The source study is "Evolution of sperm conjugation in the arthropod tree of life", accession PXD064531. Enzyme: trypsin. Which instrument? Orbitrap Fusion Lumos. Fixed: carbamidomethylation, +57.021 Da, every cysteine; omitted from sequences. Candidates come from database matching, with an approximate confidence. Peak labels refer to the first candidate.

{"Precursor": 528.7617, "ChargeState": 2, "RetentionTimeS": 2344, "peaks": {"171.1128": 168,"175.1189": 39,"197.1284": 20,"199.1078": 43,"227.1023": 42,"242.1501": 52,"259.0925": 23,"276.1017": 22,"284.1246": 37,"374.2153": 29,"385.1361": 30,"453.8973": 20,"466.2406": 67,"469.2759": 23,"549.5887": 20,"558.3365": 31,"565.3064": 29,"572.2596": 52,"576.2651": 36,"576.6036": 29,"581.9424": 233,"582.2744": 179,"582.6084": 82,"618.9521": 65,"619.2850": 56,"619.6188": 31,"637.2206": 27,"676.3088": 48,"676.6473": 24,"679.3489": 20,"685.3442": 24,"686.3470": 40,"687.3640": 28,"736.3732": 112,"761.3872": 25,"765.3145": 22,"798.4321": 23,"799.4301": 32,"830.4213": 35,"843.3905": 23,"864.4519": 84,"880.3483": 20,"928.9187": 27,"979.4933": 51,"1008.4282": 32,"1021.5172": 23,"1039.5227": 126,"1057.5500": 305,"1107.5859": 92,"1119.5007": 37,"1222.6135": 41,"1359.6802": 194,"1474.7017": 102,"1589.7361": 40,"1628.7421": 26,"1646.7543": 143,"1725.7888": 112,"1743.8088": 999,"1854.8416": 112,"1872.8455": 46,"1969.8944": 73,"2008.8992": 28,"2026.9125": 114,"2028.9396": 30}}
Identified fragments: 175.1189 y1; 572.2596 y4; 685.3442 y5; 798.4321 y6; 259.0925 b2
Proposed peptide: EEIIMEHR, 90%
Share of listed intensity explained: 3%
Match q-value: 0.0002
Neutral mass: 1055.509 Da
Order not fixed by the main ion series: M5-H7